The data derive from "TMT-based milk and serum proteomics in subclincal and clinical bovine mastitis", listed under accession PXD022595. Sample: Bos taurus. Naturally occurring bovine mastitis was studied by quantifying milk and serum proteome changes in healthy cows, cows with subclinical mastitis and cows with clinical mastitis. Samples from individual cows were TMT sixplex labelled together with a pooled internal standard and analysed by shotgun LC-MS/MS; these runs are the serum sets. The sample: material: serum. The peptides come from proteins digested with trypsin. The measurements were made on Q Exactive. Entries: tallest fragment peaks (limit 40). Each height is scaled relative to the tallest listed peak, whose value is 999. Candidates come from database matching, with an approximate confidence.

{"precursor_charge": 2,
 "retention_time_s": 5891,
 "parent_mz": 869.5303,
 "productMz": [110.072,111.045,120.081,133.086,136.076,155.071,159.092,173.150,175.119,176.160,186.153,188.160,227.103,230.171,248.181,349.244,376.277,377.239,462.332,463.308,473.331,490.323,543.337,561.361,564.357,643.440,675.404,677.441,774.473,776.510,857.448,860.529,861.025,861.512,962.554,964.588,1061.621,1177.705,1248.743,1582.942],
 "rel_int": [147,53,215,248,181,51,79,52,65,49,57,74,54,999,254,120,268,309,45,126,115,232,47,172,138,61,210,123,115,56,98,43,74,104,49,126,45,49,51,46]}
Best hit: [+229.1629]-FLANVSTVLTSK[+229.1629], very high, 99%
PTMs: a TMT 6/10/11-plex tag on the N-terminus and a TMT 6/10/11-plex tag on K12
Error: +1.1 ppm
Intensity explained: 68%
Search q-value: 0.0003
Measured neutral mass: 1737.046 Da
Order not fixed by the main ion series: none
Peak annotations: [(376.277, "y1"), (463.308, "y2"), (564.357, "y3"), (677.441, "y4"), (776.510, "y5"), (964.588, "y7"), (1177.705, "y9"), (1248.743, "y10"), (377.239, "b1"), (490.323, "b2"), (561.361, "b3"), (675.404, "b4"), (774.473, "b5"), (861.512, "b6"), (962.554, "b7"), (1061.621, "b8"), (349.244, "a1"), (462.332, "a2"), (860.529, "precursor-H2O++"), (861.025, "precursor-NH3++"), (120.081, "imm. F"), (230.171, "intact tag")]